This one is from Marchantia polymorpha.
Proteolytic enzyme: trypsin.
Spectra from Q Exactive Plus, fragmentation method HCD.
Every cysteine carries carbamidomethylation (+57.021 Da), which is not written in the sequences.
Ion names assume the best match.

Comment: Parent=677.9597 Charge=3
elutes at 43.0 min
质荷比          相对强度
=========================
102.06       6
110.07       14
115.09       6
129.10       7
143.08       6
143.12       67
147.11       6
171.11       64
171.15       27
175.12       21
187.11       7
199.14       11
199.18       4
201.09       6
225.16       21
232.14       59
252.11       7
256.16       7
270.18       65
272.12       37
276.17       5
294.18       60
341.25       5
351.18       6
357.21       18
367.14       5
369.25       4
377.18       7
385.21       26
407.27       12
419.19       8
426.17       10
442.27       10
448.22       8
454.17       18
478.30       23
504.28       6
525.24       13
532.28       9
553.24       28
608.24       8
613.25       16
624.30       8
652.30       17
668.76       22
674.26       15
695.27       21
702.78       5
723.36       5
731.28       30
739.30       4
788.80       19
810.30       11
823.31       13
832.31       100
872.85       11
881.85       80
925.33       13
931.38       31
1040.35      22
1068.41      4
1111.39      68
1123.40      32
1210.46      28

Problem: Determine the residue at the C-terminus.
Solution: It is arginine (R).

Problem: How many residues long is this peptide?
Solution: Number of residues: 20.

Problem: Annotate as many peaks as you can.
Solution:
110.07  imm. H
143.12  a2
171.11  b2
171.15  internal-VV-CO
175.12  y1
187.11  internal-VS
199.14  internal-VV
252.11  internal-GGH
270.18  b3
341.25  a4
351.18  internal-GGHV
367.14  internal-DGGH
369.25  b4
377.18  y3
448.22  y4
454.17  y8-H2O^2+
608.24  y5
674.26  y12^2+
695.27  y6
702.78  y13^2+
731.28  y14^2+
788.80  y15^2+
810.30  y7
823.31  y16-H2O^2+
832.31  y16^2+
872.85  y17-H2O^2+
881.85  y17^2+
925.33  y8
931.38  y18^2+
1040.35  y9
1111.39  y10
1210.46  y11

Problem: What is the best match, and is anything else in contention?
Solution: GLVVSDGGHVADDDSCASDR, probability 0.99